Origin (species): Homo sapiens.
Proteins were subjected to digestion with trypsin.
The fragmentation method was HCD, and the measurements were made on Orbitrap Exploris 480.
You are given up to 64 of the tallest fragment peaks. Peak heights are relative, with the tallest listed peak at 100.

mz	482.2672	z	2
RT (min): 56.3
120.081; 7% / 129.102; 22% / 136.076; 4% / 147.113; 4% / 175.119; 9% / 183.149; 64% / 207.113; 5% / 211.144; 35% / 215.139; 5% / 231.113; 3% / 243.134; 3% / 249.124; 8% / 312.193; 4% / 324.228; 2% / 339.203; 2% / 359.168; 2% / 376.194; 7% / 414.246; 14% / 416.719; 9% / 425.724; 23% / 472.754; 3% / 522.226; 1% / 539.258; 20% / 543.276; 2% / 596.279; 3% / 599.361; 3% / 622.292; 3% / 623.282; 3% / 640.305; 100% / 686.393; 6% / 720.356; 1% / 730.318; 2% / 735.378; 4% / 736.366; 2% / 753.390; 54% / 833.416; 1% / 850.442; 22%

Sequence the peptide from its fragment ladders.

Taking the precursor at m/z 482.2672 with its charge of 2+, we get a neutral mass of 962.520 Da.

Reading the y ions from the C-terminus, with water plus a proton (19.018) as the start:
y1 175.119: +156.101 = R
y3 376.194: +201.075 = maybe N + S; order not shown
y4 539.258: +163.064 = Y
y5 640.305: +101.047 = T
y6 753.390: +113.085 = L/I
y7 850.442: +97.052 = P
End of the y ladder to MH+: 113.09 = L/I

b series, N-terminal end first, starting from the mass of a proton (1.007):
b2 211.144: +210.137 = maybe L/I + P; order not shown
b3 324.228: +113.084 = L/I

So far the sequence reads LPLTY<201.075>R, with masses in place of the unread parts. Read L as L or I.

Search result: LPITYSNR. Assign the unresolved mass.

Gap 201.075 -> SN (201.075)
The whole peptide comes to 962.519 Da, against 962.520 measured.

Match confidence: 0.99
Peak annotations: 175.119 = y(1) +R; 376.194 = y(3) +SN; 539.258 = y(4) +Y; 640.305 = y(5) +T; 753.390 = y(6) +I; 850.442 = y(7) +P; 425.724 = y(7)++; 211.144 = b(2) +LP; 324.228 = b(3) +I; 359.168 = y(3)-NH3; 522.226 = y(4)-NH3; 622.292 = y(5)-H2O; 623.282 = y(5)-NH3; 735.378 = y(6)-H2O; 736.366 = y(6)-NH3; 833.416 = y(7)-NH3; 416.719 = y(7)-H2O++; 183.149 = a(2); 215.139 = IT internal; 312.193 = PIT internal; 136.076 = immonium Y